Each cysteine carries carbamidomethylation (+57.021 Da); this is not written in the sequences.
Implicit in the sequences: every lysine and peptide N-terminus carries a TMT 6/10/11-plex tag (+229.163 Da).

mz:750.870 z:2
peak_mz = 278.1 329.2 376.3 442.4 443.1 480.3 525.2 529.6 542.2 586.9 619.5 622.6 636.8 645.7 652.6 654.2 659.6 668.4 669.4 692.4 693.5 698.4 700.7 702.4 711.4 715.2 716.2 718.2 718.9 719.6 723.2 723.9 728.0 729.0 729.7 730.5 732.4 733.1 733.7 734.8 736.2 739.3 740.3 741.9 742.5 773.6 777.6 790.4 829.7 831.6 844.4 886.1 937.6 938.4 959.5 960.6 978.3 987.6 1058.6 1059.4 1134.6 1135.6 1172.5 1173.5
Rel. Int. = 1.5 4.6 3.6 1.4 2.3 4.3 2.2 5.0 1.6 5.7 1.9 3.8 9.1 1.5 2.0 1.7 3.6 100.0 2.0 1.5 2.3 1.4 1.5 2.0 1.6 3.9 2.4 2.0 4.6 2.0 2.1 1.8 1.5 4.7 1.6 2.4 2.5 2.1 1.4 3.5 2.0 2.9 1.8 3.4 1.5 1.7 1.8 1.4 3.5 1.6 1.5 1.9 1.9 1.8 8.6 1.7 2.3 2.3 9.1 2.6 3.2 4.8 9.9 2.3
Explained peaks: y_3 443.1; y_4-NH3 525.2; prec-H2O^2+ 741.9; b_6 959.5; b_6 13C 960.6; b_7 1058.6; y_9 1172.5; y_9 13C 1173.5
Peptide call: VLNCNEVNYF (fairly confident, 90%)
Modified residues: only the fixed ones | Monoisotopic mass: 1499.7282 Da | Explained intensity: 14% | Bond coverage: 3 of 9 | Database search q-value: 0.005 | Neutral mass: 1499.725 Da

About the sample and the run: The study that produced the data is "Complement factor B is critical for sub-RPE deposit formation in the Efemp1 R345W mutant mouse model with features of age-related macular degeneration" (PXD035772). The origin of the sample is Mus musculus. The digest was prepared with trypsin. Fragmentation was carried out by CID, with Orbitrap Fusion Lumos as the instrument. Fragment tolerance: 0.5 m/z.